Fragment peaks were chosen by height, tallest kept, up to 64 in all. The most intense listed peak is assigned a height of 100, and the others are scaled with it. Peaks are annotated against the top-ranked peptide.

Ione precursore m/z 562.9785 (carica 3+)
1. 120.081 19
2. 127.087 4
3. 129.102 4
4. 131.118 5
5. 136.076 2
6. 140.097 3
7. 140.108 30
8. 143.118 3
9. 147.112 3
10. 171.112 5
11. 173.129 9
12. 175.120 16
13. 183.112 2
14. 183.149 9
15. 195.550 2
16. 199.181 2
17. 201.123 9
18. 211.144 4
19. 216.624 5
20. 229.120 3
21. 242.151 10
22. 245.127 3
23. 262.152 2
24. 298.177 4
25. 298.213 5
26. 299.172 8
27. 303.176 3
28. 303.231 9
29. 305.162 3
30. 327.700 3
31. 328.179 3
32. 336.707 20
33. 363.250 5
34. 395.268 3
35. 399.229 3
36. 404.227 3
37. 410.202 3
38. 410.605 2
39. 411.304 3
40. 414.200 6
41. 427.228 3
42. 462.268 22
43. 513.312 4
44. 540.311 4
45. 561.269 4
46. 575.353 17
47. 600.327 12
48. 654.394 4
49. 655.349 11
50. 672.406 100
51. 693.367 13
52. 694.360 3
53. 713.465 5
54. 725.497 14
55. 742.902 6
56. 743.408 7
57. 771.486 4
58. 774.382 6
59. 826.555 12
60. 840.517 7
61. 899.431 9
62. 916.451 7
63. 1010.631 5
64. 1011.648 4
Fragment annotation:
y1	175.12
y2	262.15
y4	462.27
y5	575.35
y6	672.41
y6^2+	336.71
y7	771.49
b2	242.15
b3	299.17
b5	540.31
b6	655.35
b6^2+	328.18
b8	916.45
y2-NH3	245.13
y6-H2O	654.39
y6-H2O^2+	327.70
b8-NH3	899.43
int(LS-CO)	173.13
int(LS-H2O)	183.11
int(PL-CO)	183.15
int(LS)	201.12
int(PL)	211.14
int(PLS)	298.18
int(GGK(+56.03)D)	414.20
int(K(+56.03)DFN)	561.27
F immonium	120.08
Potential peptides:
1. LQGGK(+56.03)DFNVPLSISR: 0.90
Calculated mass: 1685.9101 Da
Share of listed intensity explained: 60%
Cleavages seen: 10 of 14
Organism: Homo sapiens
Precursor neutral mass: 1685.914 Da
Residues the ladder does not order: L1-Q2, G4-K5, F7-N8, S12-I13

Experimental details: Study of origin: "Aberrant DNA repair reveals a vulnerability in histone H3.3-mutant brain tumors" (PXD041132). The sample derives from Homo sapiens. Conditions of this sample: strain: U2OS; material: cells (histone gel bands from total extract). The digestion used trypsin. Acquired on Q Exactive HF with HCD.